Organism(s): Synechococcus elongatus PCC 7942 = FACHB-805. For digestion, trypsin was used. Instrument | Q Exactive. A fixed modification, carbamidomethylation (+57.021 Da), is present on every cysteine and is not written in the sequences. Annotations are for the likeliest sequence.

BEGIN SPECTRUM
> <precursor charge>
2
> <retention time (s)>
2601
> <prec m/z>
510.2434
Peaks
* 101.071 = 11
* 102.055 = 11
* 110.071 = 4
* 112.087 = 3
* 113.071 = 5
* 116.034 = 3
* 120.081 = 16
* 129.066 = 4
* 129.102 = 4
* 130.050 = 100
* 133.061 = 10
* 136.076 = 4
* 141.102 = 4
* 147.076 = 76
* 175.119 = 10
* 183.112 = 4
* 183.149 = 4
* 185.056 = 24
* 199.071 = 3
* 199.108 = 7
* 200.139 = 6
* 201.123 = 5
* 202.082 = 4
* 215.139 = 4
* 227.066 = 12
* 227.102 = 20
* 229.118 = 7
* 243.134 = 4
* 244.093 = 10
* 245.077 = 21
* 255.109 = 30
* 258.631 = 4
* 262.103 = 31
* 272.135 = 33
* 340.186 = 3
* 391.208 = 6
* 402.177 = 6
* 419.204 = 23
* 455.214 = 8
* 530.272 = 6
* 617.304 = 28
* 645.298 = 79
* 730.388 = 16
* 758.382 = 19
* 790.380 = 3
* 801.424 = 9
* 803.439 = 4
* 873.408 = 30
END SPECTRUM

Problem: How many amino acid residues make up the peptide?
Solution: Length: 8 residues.

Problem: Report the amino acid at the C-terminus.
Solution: Glutamine (Q)

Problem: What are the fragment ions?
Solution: 130.050 y1-NH3, 645.298 b5, 147.076 y1, 272.135 b2, 262.103 y2, 255.109 b2-NH3, 873.408 b7, 617.304 a5, 419.204 b3, 245.077 y2-NH3, 227.102 internal PE, 758.382 b6, 730.388 a6, 120.081 immonium F, 101.071 immonium Q, 102.055 immonium E, 244.093 y2-H2O, 455.214 internal PELD, 229.118 internal LD, 199.108 internal PE-CO, 402.177 b3-NH3, 530.272 internal RFPE, 391.208 a3, 201.123 internal LD-CO, 215.139 internal EL-CO, 243.134 internal EL, 129.066 y1-H2O, 258.631 b4(2+), 340.186 internal PEL, 112.087 immonium R-NH3

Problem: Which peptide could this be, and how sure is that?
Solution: DRFPELDQ (99%)

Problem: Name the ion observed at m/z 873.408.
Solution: m/z 873.408 = b7; the first 7 residues (DRFPELD), charge 1+.